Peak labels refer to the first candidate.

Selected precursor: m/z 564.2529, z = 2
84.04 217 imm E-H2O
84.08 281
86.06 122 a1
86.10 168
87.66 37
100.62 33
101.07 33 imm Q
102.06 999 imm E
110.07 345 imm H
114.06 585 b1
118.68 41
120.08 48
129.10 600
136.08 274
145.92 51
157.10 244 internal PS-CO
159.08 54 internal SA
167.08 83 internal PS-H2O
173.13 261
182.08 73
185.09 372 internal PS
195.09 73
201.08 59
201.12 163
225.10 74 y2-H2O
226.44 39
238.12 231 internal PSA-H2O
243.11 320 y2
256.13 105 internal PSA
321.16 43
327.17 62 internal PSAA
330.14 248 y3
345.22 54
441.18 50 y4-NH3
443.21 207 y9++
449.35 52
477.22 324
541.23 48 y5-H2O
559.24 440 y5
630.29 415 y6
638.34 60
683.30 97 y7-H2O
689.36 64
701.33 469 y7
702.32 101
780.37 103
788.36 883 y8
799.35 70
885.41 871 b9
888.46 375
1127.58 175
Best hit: (ac)-AEPSAATQSHS
Confidence: secure, 99%
Other possibilities: none found
PTMs: acetylation on the N-terminus
Formula: C45H70N14O20
Precursor mass error: +1.9 ppm
Matched intensity: 68%
Backbone bonds with an ion: 8 of 10
Protein's organism: Homo sapiens

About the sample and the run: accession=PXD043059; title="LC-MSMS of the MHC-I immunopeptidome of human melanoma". Taxon: Homo sapiens. Experimental condition: extract: MHC class I immunoprecipitated peptides. Digestion protocol: none (no protease). Mass spectrometer: orbitrap.